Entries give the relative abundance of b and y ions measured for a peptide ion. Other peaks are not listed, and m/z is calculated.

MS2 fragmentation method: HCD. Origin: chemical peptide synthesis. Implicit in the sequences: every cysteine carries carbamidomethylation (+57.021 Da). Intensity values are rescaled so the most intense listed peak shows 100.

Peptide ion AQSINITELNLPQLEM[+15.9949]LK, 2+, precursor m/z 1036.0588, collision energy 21
147.113	2	y1
200.103	4	b2
260.197	2	y2
287.135	6	b3
400.219	4	b4
407.232	9	y3
514.262	8	b5
536.275	10	y4
607.844	1	y10(2+)
627.346	24	b6
649.359	6	y5
728.394	7	b7
777.417	2	y6
779.431	1	y13(2+)
836.453	3	y14(2+)
857.436	12	b8
874.470	100	y7
892.995	3	y15(2+)
936.511	8	y16(2+)
970.520	13	b9
987.554	22	y8
1000.540	1	y17(2+)
1084.563	11	b10
1101.597	36	y9
1197.647	41	b11
1214.681	26	y10
1294.700	1	b12
1343.724	16	y11
1422.759	2	b13
1444.772	48	y12
1535.843	3	b14
1557.856	9	y13
1664.885	2	b15
1671.899	16	y14
1784.983	1	y15
1811.921	1	b16
1872.015	2	y16
1925.005	1	b17

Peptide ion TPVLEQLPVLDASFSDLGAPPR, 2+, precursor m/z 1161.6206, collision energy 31
175.119	6	y1
199.108	3	b2
298.176	16	b3
369.224	14	y3
411.260	14	b4
440.262	3	y4
497.283	3	y5
540.303	15	b5
610.367	15	y6
668.361	28	b6
771.402	4	y15(2+)
781.445	19	b7
812.426	4	y8
1046.526	6	y10
1117.564	21	y11
1232.591	8	y12
1345.675	8	y13
1444.743	3	y14
1541.796	100	y15
1654.880	12	y16
1782.938	6	y17

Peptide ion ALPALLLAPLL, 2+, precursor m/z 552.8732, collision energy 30
132.102	11	y1
185.128	7	b2
245.186	7	y2
282.181	8	b3
342.239	100	y3
353.218	4	b4
413.276	7	y4
466.302	7	b5
579.386	24	b6
692.471	3	b7
763.508	4	b8

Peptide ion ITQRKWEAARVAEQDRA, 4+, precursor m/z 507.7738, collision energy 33
215.139	2	b2
407.240	2	b6(2+)
414.235	1	b10(3+)
471.761	1	b7(2+)
472.749	1	y8(2+)
507.280	9	b8(2+)
543.786	10	y10(2+)
562.633	3	y14(3+)
605.319	34	y15(3+)
608.307	11	y11(2+)
627.394	2	b5
639.001	100	y16(3+)
701.347	5	y12(2+)
765.395	1	y13(2+)

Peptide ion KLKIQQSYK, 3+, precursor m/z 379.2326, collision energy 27
147.113	23	y1
242.186	16	b2
306.216	3	b5(2+)
310.176	7	y2
327.166	1	y5(2+)
370.245	1	b6(2+)
370.281	2	b3
383.708	1	y6(2+)
397.208	14	y3
413.761	3	b7(2+)
447.756	41	y7(2+)
495.293	4	b8(2+)
504.298	100	y8(2+)
525.267	15	y4
611.424	2	b5
653.325	13	y5
766.409	47	y6
826.515	3	b7
894.504	3	y7

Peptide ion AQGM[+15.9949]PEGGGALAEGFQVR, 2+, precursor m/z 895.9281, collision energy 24
175.119	7	y1
200.103	10	b2
257.124	20	b3
274.187	4	y2
402.246	7	y3
404.160	65	b4
501.213	1	b5
549.314	2	y4
606.336	18	y5
630.255	8	b6
687.277	3	b7
694.352	53	y14(2+)
735.378	15	y6
744.298	4	b8
767.870	9	y15(2+)
796.380	26	y16(2+)
801.320	2	b9
806.416	19	y7
860.410	3	y17(2+)
872.357	4	b10
919.500	12	y8
985.441	6	b11
990.537	5	y9
1047.558	9	y10
1056.478	5	b12
1104.580	10	y11
1161.601	23	y12
1185.521	5	b13
1242.542	1	b14
1290.644	3	y13
1387.696	100	y14
1389.610	2	b15
1517.669	1	b16
1534.732	1	y15
1591.753	6	y16
1616.737	2	b17

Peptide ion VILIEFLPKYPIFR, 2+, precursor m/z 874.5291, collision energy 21
175.119	3	y1
213.160	6	b2
326.244	15	b3
439.328	9	b4
532.324	11	y4
568.370	14	b5
590.847	6	y9(2+)
655.369	6	y10(2+)
695.388	7	y5
711.911	13	y11(2+)
715.439	35	b6
768.453	26	y12(2+)
828.523	33	b7
920.535	100	y7
1033.619	15	y8
1180.688	15	y9
1216.734	6	b10
1309.730	12	y10
1422.814	3	y11

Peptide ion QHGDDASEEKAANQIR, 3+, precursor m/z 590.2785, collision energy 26
175.119	5	y1
266.125	8	b2
288.203	2	y2
323.146	1	b3
400.741	8	y7(2+)
416.262	2	y3
465.262	18	y8(2+)
529.783	3	y9(2+)
530.305	11	y4
573.299	5	y10(2+)
601.342	23	y5
608.818	25	y11(2+)
666.331	12	y12(2+)
672.379	38	y6
711.269	1	b7
723.845	5	y13(2+)
741.316	1	b14(2+)
752.355	100	y14(2+)
800.474	7	y7
820.885	5	y15(2+)
840.312	4	b8
929.516	3	y8
969.354	5	b9

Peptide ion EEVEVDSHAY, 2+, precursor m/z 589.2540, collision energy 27
182.081	6	y1
253.118	3	y2
259.092	66	b2
296.622	1	y5(2+)
346.156	2	y6(2+)
358.161	12	b3
390.177	16	y3
410.677	2	y7(2+)
460.211	14	y8(2+)
477.209	29	y4
487.203	7	b4
498.717	1	b9(2+)
586.272	2	b5
592.236	93	y5
691.305	97	y6
701.299	1	b6
820.347	100	y7
919.416	60	y8
996.427	1	b9
1048.458	3	y9

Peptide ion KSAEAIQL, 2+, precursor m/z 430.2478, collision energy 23
132.102	35	y1
216.134	1	b2
260.160	18	y2
287.171	2	b3
300.671	12	b6(2+)
364.701	10	b7(2+)
373.245	1	y3
416.214	5	b4
487.251	58	b5
600.335	100	b6
728.394	50	b7

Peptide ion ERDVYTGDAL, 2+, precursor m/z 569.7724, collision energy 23
132.102	41	y1
203.139	41	y2
286.151	1	b2
318.166	4	y3
332.158	1	b5(2+)
375.187	5	y4
382.682	8	b6(2+)
401.178	2	b3
411.193	2	b7(2+)
468.707	55	b8(2+)
476.235	13	y5
500.246	19	b4
504.225	42	b9(2+)
639.298	6	y6
663.310	48	b5
764.357	32	b6
821.379	13	b7
936.406	100	b8
1007.443	85	b9